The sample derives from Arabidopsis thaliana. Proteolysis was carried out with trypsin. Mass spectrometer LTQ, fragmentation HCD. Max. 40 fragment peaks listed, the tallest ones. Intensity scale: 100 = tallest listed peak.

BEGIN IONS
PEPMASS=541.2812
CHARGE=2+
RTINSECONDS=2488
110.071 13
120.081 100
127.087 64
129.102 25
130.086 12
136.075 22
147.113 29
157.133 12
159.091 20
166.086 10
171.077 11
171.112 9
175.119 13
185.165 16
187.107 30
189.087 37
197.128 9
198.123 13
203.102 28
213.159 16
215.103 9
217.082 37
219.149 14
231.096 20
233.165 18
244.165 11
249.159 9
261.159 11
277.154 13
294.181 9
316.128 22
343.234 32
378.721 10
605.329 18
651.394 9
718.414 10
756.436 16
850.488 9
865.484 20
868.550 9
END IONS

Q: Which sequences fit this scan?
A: SEFIFDPVK [almost certain, 99%]

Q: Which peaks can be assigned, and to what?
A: 120.081 -> immonium F, 129.102 -> y1-18, 130.086 -> y1-17, 147.113 -> y1, 189.087 -> a2, 217.082 -> b2, 343.234 -> y3, 605.329 -> y5, 718.414 -> y6, 865.484 -> y7

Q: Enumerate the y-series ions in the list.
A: y1, y3, y5, y6 and y7.

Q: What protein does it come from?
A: Formyltetrahydrofolate deformylase 1, mitochondrial (PURU1, Q93YQ3), residues 85 to 93 (other genes whose proteins hold it: 4).

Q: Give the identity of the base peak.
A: mz=120.081; ion=immonium F; description=the immonium ion of phenylalanine

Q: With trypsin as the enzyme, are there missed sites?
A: No, none.